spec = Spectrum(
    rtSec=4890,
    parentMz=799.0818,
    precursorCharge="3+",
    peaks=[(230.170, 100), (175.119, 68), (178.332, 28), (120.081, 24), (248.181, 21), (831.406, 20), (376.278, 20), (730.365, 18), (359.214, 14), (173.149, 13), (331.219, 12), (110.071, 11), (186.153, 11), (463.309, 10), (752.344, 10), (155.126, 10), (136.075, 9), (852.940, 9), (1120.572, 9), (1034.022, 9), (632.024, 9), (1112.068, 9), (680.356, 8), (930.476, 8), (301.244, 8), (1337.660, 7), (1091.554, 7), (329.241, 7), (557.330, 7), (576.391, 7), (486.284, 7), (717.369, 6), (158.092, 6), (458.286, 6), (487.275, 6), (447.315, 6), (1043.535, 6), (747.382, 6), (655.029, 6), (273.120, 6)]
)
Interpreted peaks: imm F at 120.081, y(1)-NH3 at 158.092, y(1) at 175.119, intact tag at 230.170, y(2)-NH3 at 273.120, a(1) at 331.219, b(1) at 359.214, b(2) at 487.275, b(4) at 730.365
Rank 1: [TMT6plex]-EQQDEFK[TMT6plex]EAFLLFDR with a sodium ion in place of a proton (+21.982 Da) (unlocalised) (confidence 40%)
Observed mass: 2394.224 Da

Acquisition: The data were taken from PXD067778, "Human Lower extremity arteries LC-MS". The biological source of the sample is Homo sapiens. Conditions of this sample: material: lower extremity artery. Protease used: trypsin. For these measurements the instrument was TripleTOF 5600 and fragmentation was done by HCD.